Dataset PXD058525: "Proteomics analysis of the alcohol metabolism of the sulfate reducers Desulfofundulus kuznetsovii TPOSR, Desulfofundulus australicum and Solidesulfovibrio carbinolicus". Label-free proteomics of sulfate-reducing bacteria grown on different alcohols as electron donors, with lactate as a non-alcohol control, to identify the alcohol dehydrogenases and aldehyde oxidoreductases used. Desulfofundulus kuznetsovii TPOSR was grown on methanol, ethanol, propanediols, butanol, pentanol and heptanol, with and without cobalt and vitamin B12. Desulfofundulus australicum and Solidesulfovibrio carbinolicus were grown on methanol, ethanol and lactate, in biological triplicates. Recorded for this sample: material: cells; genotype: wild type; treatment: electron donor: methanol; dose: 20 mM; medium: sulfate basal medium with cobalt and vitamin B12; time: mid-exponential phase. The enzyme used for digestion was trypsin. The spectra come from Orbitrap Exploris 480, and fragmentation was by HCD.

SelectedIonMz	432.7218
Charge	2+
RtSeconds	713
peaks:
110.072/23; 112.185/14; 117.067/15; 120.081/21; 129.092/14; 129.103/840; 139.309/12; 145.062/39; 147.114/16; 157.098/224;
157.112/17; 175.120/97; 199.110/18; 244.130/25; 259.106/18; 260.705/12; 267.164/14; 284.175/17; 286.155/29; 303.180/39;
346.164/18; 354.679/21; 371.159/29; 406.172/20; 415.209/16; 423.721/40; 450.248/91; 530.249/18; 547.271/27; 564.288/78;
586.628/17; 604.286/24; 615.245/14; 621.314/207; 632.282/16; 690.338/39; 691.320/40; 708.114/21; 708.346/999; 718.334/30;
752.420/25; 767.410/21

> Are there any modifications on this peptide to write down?
No, none.

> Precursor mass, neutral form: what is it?
Taking the proton mass 1.00728 off the m/z and then multiplying by 2 gives 863.429 Da.

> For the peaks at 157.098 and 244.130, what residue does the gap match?
The spacing comes out at 87.032. That corresponds to serine (S), residue mass 87.032.

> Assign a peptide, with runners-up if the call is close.
GVSGNFQR
ID confidence: 99%

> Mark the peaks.
y1 175.120
y2 303.180
y3 450.248
y4 564.288
y5 621.314
y6 708.346
y6 2+ 354.679
b2 157.098
b3 244.130
y2-NH3 286.155
y4-NH3 547.271
y5-NH3 604.286
y6-H2O 690.338
y6-NH3 691.320
y6-NH3 2+ 346.164
a2 129.103
precursor-H2O 2+ 423.721
internal SG-CO 117.067
internal SG 145.062
internal SGN 259.106
internal SGNF 406.172
F immonium 120.081